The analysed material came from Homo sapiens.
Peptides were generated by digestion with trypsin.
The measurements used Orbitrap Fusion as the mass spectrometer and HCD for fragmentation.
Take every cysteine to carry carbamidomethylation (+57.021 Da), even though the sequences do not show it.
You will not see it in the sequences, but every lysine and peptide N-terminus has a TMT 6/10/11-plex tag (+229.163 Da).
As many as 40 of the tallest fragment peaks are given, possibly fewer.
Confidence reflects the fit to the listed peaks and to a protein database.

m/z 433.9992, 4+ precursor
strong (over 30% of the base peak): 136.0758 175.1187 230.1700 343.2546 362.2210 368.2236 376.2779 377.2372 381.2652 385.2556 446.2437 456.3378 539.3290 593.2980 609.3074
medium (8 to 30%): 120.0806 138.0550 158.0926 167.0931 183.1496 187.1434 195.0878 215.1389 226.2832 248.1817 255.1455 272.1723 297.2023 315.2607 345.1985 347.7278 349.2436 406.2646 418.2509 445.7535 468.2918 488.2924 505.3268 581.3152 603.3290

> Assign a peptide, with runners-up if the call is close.
LLHTLEGHAM(ox)PIR [99%]

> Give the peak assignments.
175.1187 y1; 385.2556 y3; 603.3290 y5; 343.2546 b1; 456.3378 b2; 297.2023 b3(2+); 347.7278 b4(2+); 158.0926 y1-NH3; 468.2918 y4-CH4SO; 539.3290 y5-CH4SO; 488.2924 b7-H2O(2+); 315.2607 a1; 230.1700 tag ion

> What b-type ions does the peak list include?
b1, b2, b3 and b4.

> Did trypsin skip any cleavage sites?
Missed sites: 0.